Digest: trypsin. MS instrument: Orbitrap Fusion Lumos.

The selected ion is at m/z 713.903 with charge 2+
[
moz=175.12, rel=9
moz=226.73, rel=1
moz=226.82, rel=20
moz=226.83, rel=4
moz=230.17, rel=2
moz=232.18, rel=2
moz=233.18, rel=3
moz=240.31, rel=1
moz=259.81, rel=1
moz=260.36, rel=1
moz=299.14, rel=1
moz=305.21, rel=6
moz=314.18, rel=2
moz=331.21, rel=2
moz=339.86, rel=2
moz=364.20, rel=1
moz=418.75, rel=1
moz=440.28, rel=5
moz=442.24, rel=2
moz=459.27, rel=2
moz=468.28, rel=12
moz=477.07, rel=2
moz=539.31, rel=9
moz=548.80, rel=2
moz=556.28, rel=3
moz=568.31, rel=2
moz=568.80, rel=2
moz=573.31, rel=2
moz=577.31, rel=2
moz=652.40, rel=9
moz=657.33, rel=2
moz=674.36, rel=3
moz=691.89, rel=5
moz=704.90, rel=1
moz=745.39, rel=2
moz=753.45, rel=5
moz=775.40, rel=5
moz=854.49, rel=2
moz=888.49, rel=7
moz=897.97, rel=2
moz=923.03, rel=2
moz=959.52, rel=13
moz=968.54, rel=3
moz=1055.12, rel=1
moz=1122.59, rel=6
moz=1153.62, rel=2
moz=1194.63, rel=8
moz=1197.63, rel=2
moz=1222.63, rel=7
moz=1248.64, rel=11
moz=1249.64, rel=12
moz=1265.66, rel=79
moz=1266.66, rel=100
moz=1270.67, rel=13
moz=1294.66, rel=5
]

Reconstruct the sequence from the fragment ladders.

At charge 2+, a precursor m/z of 713.903 gives a neutral mass of 1425.791 Da.

Take water plus a proton (19.018) as the start and read the y series from the C-terminus:
y1 175.12: +156.10 = R
y 331.21: +156.09 = maybe R, or G + V; order not shown
y 459.27: +128.06 = Q
y 573.31: +114.04 = N
y 674.36: +101.05 = T
y 775.40: +101.04 = T
y 888.49: +113.09 = L/I
y 959.52: +71.03 = A
From the last y ion up to MH+: 467.28 = Y with the terminal +304.21

Starting from a proton (1.007), the b series reads from the N-terminus:
b1 468.28: +467.27 = Y with the terminal +304.21
b2 539.31: +71.03 = A
b3 652.40: +113.09 = L/I
b4 753.45: +101.05 = T
b5 854.49: +101.04 = T
b6 968.54: +114.05 = N
b8 1153.62: +185.08 = maybe A + N, or G + Q; order not shown
Spacing between the final b ion and MH+ minus water: 255.17 = maybe R + V; order not shown

b 1153.62 plus y 331.21 differs from the neutral mass plus two protons by 57.02 = G
b 1153.62 plus y 175.12 differs from the neutral mass plus two protons by 99.07 = V

Matched peptide: [+304.2071]-YALTTNQGVR. Calculated mass: 1425.790 Da. Caveat: nothing in these steps tells L from I.

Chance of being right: 99%
Interpreted peaks:
m/z 175.12: y1
m/z 331.21: y3
m/z 459.27: y4
m/z 573.31: y5
m/z 674.36: y6
m/z 775.40: y7
m/z 888.49: y8
m/z 959.52: y9
m/z 468.28: b1
m/z 539.31: b2
m/z 652.40: b3
m/z 753.45: b4
m/z 854.49: b5
m/z 968.54: b6
m/z 1153.62: b8
m/z 314.18: y3-NH3
m/z 442.24: y4-NH3
m/z 556.28: y5-NH3
m/z 657.33: y6-NH3
m/z 440.28: a1
m/z 704.90: precursor-H2O++
m/z 305.21: whole tag